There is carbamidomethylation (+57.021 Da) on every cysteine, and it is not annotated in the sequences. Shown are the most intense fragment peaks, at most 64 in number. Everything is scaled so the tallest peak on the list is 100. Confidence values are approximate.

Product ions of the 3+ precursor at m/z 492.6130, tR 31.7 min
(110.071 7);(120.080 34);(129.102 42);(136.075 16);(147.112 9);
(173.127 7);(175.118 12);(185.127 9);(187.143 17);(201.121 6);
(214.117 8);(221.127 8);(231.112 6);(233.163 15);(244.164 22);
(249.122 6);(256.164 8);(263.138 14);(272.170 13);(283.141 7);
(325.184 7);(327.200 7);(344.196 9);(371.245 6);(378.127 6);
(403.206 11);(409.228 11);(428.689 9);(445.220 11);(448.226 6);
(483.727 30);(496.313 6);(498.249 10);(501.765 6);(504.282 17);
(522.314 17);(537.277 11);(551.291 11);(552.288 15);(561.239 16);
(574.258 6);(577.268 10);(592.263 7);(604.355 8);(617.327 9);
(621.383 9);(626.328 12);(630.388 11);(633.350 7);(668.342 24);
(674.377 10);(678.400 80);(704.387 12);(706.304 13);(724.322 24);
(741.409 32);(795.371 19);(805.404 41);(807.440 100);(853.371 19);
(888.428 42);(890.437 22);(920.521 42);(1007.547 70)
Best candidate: LAAAAASLEGVLHPR
Estimated confidence: high
Modified residues: none
Molecular formula: C65H110N20O19
Precursor mass error: -5.7 ppm
Explained intensity: 31%
Backbone bonds with an ion: 12 of 14
Source protein: Uncharacterized protein (PPAR00522_LOCUS2844, A0A7S0URW4)
Residues: 68-82
Fragment assignments:
m/z 175.12: y1
m/z 272.17: y2
m/z 409.23: y3
m/z 522.31: y4
m/z 621.38: y5
m/z 678.40: y6
m/z 807.44: y7
m/z 920.52: y8
m/z 504.28: y9^2
m/z 185.13: b2
m/z 256.16: b3
m/z 327.20: b4
m/z 604.36: y5-17
m/z 214.12: internal AAA
m/z 110.07: imm. H

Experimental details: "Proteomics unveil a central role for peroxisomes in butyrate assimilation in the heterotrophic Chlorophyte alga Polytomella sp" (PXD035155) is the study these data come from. Sample species: Polytomella sp. SAG 198.80. Sample conditions: strain: SAG 198.80; material: cells; medium: HAP medium with acetate (1 gC/L); time: exponential growth phase. The enzyme used for digestion was trypsin. Acquisition instrument: Q Exactive HF.